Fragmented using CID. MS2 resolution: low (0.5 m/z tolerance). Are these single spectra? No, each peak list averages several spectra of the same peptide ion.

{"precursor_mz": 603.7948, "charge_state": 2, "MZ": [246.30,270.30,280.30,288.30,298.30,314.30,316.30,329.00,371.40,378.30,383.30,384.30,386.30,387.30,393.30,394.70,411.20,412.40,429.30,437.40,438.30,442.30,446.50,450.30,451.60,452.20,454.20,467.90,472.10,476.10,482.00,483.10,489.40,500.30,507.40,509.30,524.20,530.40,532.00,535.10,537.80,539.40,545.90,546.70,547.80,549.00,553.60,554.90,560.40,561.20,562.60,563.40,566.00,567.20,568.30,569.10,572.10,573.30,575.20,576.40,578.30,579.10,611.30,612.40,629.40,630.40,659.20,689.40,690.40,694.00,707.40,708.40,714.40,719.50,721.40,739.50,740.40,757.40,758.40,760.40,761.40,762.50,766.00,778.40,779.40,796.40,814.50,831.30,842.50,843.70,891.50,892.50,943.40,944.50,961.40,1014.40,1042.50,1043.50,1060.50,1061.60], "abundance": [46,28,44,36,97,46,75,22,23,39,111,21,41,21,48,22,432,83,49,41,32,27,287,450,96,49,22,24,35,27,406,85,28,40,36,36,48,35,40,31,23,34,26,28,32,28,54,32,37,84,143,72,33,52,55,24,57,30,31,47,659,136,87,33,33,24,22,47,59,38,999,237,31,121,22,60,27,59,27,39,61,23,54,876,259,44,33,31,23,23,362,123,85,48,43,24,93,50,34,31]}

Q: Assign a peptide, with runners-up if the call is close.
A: EWLAEQGM[Oxidation]VK, 99%

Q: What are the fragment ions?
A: [(246.30, "y(2)"), (298.30, "b(2)-H2O"), (393.30, "y(3)"), (411.20, "b(3)-H2O"), (412.40, "b(3)-H2O isotope"), (429.30, "b(3)"), (446.50, "y(8)++"), (450.30, "y(4)"), (500.30, "b(4)"), (578.30, "y(5)"), (611.30, "b(5)-H2O"), (612.40, "b(5)-H2O isotope"), (629.40, "b(5)"), (689.40, "y(6)-H2O"), (690.40, "y(6)-NH3"), (707.40, "y(6)"), (708.40, "y(6) isotope"), (757.40, "b(6)"), (758.40, "b(6) isotope"), (760.40, "y(7)-H2O"), (761.40, "y(7)-NH3"), (762.50, "y(7)-NH3 isotope"), (778.40, "y(7)"), (779.40, "y(7) isotope"), (796.40, "b(7)-H2O"), (814.50, "b(7)"), (891.50, "y(8)"), (892.50, "y(8) isotope"), (943.40, "b(8)-H2O"), (961.40, "b(8)"), (1042.50, "b(9)-H2O"), (1060.50, "b(9)")]

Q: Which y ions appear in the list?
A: y2, y3, y4, y5, y6, y7 and y8.

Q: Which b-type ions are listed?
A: b3, b4, b5, b6, b7, b8 and b9.